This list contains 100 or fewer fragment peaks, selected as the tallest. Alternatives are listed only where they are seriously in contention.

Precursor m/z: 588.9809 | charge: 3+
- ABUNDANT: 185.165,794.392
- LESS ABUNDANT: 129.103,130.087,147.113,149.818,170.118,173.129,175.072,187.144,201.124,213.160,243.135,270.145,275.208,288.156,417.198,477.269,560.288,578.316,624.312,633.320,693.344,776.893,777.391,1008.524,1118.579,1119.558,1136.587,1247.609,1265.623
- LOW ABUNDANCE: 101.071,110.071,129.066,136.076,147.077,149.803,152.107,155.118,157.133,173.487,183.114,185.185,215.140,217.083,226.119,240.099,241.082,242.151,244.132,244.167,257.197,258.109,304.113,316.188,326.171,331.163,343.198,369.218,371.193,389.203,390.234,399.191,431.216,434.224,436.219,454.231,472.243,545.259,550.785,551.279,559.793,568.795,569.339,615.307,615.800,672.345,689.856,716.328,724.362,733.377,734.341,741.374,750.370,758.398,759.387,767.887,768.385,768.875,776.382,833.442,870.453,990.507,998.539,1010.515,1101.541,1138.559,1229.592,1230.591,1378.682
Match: VISSIEQK[hydroxyisobutyryl]TDTSDKK
Confidence: 90%
Modifications: hydroxyisobutyrylation on K8
Molecular formula: C74H129N19O30
Mass error: +3.2 ppm
Bonds covered: 14 of 14
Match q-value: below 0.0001
Protein: 14-3-3 protein theta (Ywhaq, P68254)
Observed mass: 1763.921 Da
Annotated peaks: Imm-Q (101.07), y1-H2O (129.10), y1-NH3 (130.09), int(SS-CO) (147.08), y1 (147.11), int(IS-CO) (173.13), int(SS) (175.07), int(IS-H2O) (183.11), a2 (185.17), int(IS) (201.12), b2 (213.16), int(IE-CO) (215.14), int(TD) (217.08), int(EQ-H2O) (240.10), int(IE) (243.14), int(DK) (244.13), y2-H2O (257.20), int(EQ) (258.11), int(ISS-H2O) (270.15), y2 (275.21), int(ISS) (288.16), int(DTS) (304.11), int(K[hydroxyisobutyryl]T) (316.19), int(SDK) (331.16), int(QK[hydroxyisobutyryl]) (343.20), b4-H2O (369.22), int(IEQ) (371.19), y3 (390.23), int(SSIE) (417.20), int(K[hydroxyisobutyryl]TD) (431.22), int(EQK[hydroxyisobutyryl]-H2O) (454.23), int(EQK[hydroxyisobutyryl]) (472.24), y4 (477.27), y9-H2O^2 (559.79), y9-NH3^2 (560.29), y9^2 (568.80), y5 (578.32), y10-H2O^2 (624.31), y10^2 (633.32), y11^2 (689.86), y6 (693.34), y12-H2O^2 (724.36), y12^2 (733.38), y13-H2O^2 (767.89), y13-NH3^2 (768.39), y7-H2O (776.38), y13^2 (776.89), y13^2 13C (777.39), y7 (794.39), y14^2 (833.44), y8-H2O (990.51), y8 (1008.52), y9-H2O (1118.58), y9-NH3 (1119.56), y9 (1136.59), y10-H2O (1247.61), y10 (1265.62)

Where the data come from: Species: Mus musculus. The digesting enzyme was trypsin. How were the spectra acquired? On Q Exactive Plus, using HCD.